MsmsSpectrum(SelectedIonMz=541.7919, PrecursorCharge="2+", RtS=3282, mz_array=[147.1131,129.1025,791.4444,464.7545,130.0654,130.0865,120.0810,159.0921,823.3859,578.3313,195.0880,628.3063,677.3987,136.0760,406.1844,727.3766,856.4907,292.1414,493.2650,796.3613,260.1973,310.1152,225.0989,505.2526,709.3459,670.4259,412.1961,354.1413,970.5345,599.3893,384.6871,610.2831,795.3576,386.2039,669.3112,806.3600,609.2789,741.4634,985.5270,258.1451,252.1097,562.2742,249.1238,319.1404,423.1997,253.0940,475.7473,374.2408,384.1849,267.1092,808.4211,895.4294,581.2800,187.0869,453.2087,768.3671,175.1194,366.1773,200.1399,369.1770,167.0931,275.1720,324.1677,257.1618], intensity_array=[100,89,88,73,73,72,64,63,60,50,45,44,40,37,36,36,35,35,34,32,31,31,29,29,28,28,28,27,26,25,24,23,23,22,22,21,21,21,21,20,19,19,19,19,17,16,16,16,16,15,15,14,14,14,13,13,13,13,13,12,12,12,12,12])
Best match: PGHNVGFNIK (confidence 0.99)
Mods: none
Monoisotopic mass: 1081.5669 Da
Intensity explained: 52%
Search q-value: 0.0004
Taxon: Danio rerio
Precursor neutral mass: 1081.569 Da
Peptide ends: one end was not made by the enzyme
Order not fixed by the main ion series: none
Ion assignments: 147.1131 y1, 260.1973 y2, 374.2408 y3, 578.3313 y5, 677.3987 y6, 791.4444 y7, 464.7545 y8^2, 985.5270 y9, 493.2650 y9^2, 292.1414 b3, 406.1844 b4, 505.2526 b5, 562.2742 b6, 709.3459 b7, 823.3859 b8, 412.1961 b8^2, 129.1025 y1-H2O, 130.0865 y1-NH3, 806.3600 b8-NH3, 167.0931 internal-GH-CO, 195.0880 internal-GH, 252.1097 internal-HN, 319.1404 internal-GFN, 120.0810 Imm-F

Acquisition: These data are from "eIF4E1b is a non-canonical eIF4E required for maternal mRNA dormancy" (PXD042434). Taxonomy: Danio rerio. Proteins were subjected to digestion with trypsin. Tandem mass spectra were obtained by HCD.